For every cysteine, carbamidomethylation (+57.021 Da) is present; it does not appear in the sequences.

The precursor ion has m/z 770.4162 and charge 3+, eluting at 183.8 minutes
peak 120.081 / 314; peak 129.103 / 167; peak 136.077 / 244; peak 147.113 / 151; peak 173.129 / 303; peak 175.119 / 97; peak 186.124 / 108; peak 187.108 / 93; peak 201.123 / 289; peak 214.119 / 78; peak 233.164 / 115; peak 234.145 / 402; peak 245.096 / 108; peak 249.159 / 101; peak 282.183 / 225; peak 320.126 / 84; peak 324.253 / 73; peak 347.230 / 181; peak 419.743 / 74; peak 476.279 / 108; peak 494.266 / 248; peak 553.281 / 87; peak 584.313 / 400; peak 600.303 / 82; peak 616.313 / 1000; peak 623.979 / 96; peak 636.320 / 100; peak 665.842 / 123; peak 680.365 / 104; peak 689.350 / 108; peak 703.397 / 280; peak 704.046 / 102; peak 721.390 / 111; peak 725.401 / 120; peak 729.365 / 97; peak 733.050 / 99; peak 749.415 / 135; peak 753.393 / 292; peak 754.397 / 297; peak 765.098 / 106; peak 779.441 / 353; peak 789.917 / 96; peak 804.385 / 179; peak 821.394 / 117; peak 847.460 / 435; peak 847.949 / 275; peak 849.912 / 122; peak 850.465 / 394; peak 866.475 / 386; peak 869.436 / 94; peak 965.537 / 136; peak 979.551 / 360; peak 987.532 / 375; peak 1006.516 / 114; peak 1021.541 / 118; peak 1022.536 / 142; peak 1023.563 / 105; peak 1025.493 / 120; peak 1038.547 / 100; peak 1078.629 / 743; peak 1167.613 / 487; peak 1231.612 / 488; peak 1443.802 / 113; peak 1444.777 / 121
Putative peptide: LSVSTQHILVPM(+15.99)HFNLELSK
Probability correct: 99%
Runners-up: n/a
Modified residues: oxidation on M12 | Formula: C104H169N27O30S | Monoisotopic mass: 2308.2249 Da | Backbone bonds with an ion: 13 of 19 | From protein: Intermembrane lipid transfer protein VPS13A (VPS13A, Q96RL7) | Taxon: Homo sapiens | Observed mass: 2308.227 Da | Residues whose order the peaks leave open: L1-S2, V3-Q6, P11-M12, N15-L16
Peaks accounted for: 147.113 -> y1+, 234.145 -> y2+, 347.230 -> y3+, 476.279 -> y4+, 703.397 -> y6+, 850.465 -> y7+, 987.532 -> y8+, 494.266 -> y8++, 1231.612 -> y10+, 616.313 -> y10++, 665.842 -> y11++, 847.460 -> y14++, 201.123 -> b2+, 753.393 -> b7+, 866.475 -> b8+, 979.551 -> b9+, 1078.629 -> b10+, 1038.547 -> b18++, 129.103 -> y1-H2O+, 1167.613 -> y10-CH4SO+, 584.313 -> y10-CH4SO++, 282.183 -> b3-H2O+, 721.390 -> b13-H2O++, 173.129 -> a2+, 187.108 -> internal-SV, 245.096 -> internal-PM(+15.99), 120.081 -> immonium F

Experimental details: Species sampled: Homo sapiens. Sample conditions: run type: fraction series; strain: HEK293; material: cells; dose: 250 µg peptide; fraction: 04. Protease for the digest: trypsin. Fragmented by HCD.